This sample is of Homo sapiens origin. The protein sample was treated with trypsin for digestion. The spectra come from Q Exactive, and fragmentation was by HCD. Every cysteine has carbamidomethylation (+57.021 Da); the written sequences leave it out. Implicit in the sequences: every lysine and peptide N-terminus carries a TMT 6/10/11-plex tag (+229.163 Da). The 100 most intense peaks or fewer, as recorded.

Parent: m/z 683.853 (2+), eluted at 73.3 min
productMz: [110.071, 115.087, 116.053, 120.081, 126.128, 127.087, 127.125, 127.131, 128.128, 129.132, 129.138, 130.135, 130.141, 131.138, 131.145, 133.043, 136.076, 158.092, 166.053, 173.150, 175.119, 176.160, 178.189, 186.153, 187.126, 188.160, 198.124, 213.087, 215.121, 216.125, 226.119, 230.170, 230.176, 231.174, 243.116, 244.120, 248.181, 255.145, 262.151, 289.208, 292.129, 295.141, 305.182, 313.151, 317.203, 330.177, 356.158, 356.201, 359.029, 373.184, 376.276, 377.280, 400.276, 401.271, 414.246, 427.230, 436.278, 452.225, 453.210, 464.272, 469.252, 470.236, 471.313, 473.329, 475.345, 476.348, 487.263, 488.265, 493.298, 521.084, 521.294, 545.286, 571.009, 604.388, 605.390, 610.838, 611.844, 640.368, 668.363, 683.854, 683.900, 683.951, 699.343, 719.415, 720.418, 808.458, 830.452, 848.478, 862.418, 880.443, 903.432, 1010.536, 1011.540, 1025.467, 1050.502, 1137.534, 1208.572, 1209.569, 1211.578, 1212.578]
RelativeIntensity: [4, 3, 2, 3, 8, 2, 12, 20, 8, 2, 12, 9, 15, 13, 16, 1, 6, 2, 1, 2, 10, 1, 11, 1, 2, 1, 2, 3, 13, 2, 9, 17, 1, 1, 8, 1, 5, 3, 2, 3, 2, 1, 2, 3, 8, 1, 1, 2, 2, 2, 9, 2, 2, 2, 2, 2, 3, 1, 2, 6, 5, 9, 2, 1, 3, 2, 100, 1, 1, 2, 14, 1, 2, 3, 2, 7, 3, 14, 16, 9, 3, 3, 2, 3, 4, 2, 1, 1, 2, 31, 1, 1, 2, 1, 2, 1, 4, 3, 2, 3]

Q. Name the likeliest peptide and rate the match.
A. SFGFPDPQSR
Estimated probability: 99%

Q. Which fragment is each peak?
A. 175.119 [y1] | 262.151 [y2] | 487.263 [y4] | 699.343 [y6] | 903.432 [y8] | 452.225 [y8++] | 1050.502 [y9] | 317.203 [b1] | 464.272 [b2] | 521.294 [b3] | 668.363 [b4] | 880.443 [b6] | 158.092 [y1-NH3] | 373.184 [y3-NH3] | 469.252 [y4-H2O] | 470.236 [y4-NH3] | 289.208 [a1] | 436.278 [a2] | 493.298 [a3] | 640.368 [a4] | 683.854 [p++] | 198.124 [int. PQ-CO] | 213.087 [int. PD] | 226.119 [int. PQ] | 295.141 [int. PQS-H2O] | 313.151 [int. PQS] | 120.081 [immonium F] | 230.170 [whole tag] | 126.128 [tag reporter] | 127.125 [tag reporter] | 127.131 [tag reporter] | 128.128 [tag reporter] | 129.132 [tag reporter] | 129.138 [tag reporter] | 130.135 [tag reporter] | 130.141 [tag reporter] | 131.138 [tag reporter] | 131.145 [tag reporter] | 231.174 [whole tag isotope] | 488.265 [y4 isotope]

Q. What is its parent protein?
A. Hyaluronan and proteoglycan link protein 3 (HAPLN3, Q96S86), residues 341 to 350.

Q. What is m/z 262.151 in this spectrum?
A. At m/z 262.151: y2, corresponding to the last 2 residues (SR), charge 1+.

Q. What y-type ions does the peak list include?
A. y1, y2, y4, y6, y8 and y9.

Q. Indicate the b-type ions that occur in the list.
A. b1, b2, b3, b4 and b6.